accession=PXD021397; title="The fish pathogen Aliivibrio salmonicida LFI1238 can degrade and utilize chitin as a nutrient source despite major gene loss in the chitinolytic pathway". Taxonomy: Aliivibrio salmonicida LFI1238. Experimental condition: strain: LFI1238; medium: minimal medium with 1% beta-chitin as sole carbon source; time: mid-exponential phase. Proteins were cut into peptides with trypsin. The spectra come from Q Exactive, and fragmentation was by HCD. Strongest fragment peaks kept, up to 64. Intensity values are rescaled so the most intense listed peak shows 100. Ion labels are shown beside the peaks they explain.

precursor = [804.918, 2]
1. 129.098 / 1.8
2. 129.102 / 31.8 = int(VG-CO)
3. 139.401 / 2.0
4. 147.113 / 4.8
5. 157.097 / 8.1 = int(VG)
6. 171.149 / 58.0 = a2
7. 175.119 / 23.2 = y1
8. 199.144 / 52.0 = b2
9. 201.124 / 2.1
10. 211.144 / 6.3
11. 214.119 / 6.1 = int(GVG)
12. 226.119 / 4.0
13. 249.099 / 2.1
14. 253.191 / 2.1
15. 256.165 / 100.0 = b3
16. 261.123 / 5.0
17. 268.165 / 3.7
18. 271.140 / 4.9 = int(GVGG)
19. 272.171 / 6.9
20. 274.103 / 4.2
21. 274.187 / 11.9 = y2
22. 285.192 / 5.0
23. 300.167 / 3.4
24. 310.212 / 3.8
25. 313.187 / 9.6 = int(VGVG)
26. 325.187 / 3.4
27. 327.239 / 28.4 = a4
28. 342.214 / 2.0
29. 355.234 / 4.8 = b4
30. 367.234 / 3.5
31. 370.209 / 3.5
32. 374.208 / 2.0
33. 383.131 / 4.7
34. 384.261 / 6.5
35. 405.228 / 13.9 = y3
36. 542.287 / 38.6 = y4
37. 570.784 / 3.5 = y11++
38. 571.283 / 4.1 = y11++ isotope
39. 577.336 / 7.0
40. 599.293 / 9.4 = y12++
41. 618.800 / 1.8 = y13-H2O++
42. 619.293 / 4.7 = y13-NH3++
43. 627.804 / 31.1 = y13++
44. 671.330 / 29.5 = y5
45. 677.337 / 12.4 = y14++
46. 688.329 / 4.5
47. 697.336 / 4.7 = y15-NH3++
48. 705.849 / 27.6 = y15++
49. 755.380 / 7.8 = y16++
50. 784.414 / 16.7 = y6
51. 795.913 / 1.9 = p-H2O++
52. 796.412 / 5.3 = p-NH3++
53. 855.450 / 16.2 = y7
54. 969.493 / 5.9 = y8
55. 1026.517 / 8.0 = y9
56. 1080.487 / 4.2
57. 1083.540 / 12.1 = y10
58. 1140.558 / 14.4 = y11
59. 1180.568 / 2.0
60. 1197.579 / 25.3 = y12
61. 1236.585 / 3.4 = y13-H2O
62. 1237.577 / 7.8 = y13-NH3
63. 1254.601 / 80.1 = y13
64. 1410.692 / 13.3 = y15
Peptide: VVGVGGGGGNAIEHMVR
Probability correct: 0.99
PTMs: none
Theoretical neutral mass: 1607.8202 Da
Matched intensity: 88%
Cleavages seen: 16 of 16
Species: Aliivibrio salmonicida
Measured neutral mass: 1607.821 Da
Stretches of unproven order: none